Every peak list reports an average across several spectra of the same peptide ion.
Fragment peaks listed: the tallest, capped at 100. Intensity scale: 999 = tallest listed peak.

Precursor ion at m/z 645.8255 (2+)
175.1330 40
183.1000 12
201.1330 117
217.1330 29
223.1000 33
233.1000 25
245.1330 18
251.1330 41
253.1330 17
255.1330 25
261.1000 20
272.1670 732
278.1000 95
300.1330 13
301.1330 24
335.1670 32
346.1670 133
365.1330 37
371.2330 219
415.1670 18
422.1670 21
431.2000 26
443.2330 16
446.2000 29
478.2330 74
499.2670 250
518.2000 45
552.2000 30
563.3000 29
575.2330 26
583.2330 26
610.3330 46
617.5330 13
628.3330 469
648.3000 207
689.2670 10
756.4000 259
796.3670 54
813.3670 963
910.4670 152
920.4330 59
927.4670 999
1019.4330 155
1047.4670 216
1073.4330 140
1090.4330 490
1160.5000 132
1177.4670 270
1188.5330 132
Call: LSYNGQEQVPR
Estimated probability: 0.99
Chemical formula: C55H87N17O19; Theoretical neutral mass: 1289.6364 Da; Bonds covered: 6 of 10; Stretches of unproven order: L1-Y3, E7-Q8, P10-R11
Ion assignments:
y2: 272.1670
internal NGQ: 300.1330
b3-H2O: 346.1670
y3: 371.2330
internal SYNG: 422.1670
b4: 478.2330
y5-H2O: 610.3330
y5: 628.3330
y6: 756.4000
y7-NH3: 796.3670
y8-NH3: 910.4670
b8: 920.4330
y8: 927.4670
y10-NH3: 1160.5000

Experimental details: Taxonomy: Rattus norvegicus. Precursor fragmentation: CID.